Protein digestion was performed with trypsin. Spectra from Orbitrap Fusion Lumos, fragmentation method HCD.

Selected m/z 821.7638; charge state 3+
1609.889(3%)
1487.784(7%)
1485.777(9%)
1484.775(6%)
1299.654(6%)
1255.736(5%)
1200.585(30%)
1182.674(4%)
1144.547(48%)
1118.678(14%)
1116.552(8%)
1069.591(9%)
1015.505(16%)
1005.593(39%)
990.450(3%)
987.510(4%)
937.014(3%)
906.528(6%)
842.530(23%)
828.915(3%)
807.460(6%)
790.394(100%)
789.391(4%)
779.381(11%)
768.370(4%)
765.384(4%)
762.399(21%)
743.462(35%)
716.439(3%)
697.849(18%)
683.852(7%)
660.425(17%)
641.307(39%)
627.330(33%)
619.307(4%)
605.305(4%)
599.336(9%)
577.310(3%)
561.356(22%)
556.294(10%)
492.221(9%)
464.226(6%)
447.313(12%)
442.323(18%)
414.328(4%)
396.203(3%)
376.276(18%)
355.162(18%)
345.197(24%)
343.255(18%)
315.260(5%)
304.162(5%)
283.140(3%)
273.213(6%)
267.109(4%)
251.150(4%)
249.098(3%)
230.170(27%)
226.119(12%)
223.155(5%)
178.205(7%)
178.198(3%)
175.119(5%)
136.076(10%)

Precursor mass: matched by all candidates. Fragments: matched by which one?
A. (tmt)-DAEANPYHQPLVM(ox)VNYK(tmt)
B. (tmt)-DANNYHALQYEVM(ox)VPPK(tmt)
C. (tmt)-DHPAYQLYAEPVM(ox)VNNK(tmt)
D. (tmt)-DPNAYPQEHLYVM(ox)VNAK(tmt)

It is D, (tmt)-DPNAYPQEHLYVM(ox)VNAK(tmt). b and y ions matched in the spectrum: 2 for A, 2 for B, 2 for C and 18 for D.

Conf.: 99%
Identified fragments: 376.276 y1+, 447.313 y2+, 561.356 y3+, 660.425 y4+, 807.460 y5+, 906.528 y6+, 1069.591 y7+, 1182.674 y8+, 345.197 b1+, 556.294 b3+, 627.330 b4+, 790.394 b5+, 1015.505 b7+, 1144.547 b8+, 641.307 b9++, 697.849 b10++, 779.381 b11++, 828.915 b12++, 743.462 y5-CH4SO+, 842.530 y6-CH4SO+, 1005.593 y7-CH4SO+, 1118.678 y8-CH4SO+, 1255.736 y9-CH4SO+, 1609.889 y12-CH4SO+, 599.336 a4+, 762.399 a5+, 987.510 a7+, 1116.552 a8+, 223.155 internal HL-CO, 226.119 internal PQ, 249.098 internal EH-H2O, 251.150 internal HL, 267.109 internal EH, 283.140 internal PNA, 355.162 internal PQE, 492.221 internal PQEH, 605.305 internal PQEHL, 768.370 internal PQEHLY, 136.076 imm. Y, 230.170 whole tag